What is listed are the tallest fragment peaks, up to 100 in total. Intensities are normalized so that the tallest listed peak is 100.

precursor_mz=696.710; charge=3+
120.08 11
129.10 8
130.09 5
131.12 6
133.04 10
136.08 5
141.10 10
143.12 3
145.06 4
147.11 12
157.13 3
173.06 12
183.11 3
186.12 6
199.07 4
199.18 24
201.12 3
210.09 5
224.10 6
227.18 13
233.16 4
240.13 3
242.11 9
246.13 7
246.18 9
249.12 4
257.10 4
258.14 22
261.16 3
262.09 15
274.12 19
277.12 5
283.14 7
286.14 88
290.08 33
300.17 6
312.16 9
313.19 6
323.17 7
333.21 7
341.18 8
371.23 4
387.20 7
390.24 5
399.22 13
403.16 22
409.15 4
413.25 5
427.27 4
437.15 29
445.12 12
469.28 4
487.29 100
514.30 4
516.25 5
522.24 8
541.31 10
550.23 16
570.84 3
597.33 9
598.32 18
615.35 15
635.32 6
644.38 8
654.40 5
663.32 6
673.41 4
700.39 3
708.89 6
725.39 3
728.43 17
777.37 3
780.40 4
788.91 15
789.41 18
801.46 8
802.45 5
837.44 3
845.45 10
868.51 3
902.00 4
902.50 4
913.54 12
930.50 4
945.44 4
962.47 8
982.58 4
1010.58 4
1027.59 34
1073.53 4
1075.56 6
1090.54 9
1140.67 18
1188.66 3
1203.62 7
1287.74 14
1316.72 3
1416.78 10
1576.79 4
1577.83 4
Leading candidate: DGIILC[Carbamidomethyl]EFINK[Carbamidomethyl]LQPGSVK - 90%
Mods: carbamidomethylation on C6 and carbamidomethylation on K11 | Share of listed intensity explained: 79% | Backbone bonds with an ion: 16 of 17 | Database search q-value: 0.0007 | Observed mass: 2087.108 Da | Order not fixed by the main ion series: D1-G2
Peaks accounted for:
487.29 y5
286.14 b3
1027.59 y9
290.08 internal C[Carbamidomethyl]E
437.15 internal C[Carbamidomethyl]EF
199.18 internal II-CO
403.16 internal LC[Carbamidomethyl]E
258.14 a3
274.12 internal LC[Carbamidomethyl]
1140.67 y10
789.41 y13++ M+1
598.32 y6-NH3
728.43 y7
550.23 internal LC[Carbamidomethyl]EF
615.35 y6
788.91 y13++
262.09 internal C[Carbamidomethyl]E-CO
1287.74 y11
399.22 b4
227.18 internal II
173.06 b2
147.11 y1
913.54 y8
120.08 imm F
541.31 internal NK[Carbamidomethyl]LQ
845.45 y14++
133.04 imm C(cam)
1416.78 y12
597.33 y6-H2O
242.11 internal PGS
246.18 y2
129.10 y1-H2O
644.38 y11++
341.18 internal PGSV
283.14 internal QPG
246.13 internal LC[Carbamidomethyl]-CO
387.20 internal ILC[Carbamidomethyl]
333.21 y3
708.89 y12++
300.17 internal NK[Carbamidomethyl]
224.10 internal PGS-H2O
130.09 y1-NH3
390.24 y4
277.12 internal EF
413.25 internal INK[Carbamidomethyl]
516.25 internal ILC[Carbamidomethyl]E
902.50 y15++ M+1
145.06 a2
249.12 internal EF-CO
780.40 y13-NH3++
469.28 y5-H2O
233.16 internal FI-CO
514.30 y9++
902.00 y15++
427.27 internal K[Carbamidomethyl]LQ
371.23 a4
570.84 y10++
261.16 internal FI

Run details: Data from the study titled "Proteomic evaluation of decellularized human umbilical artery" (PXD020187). This one is from Homo sapiens. Sample conditions: material: umbilical artery; treatment: native (not decellularized). Protein cleavage by trypsin. MS instrument: LTQ | fragmentation: HCD.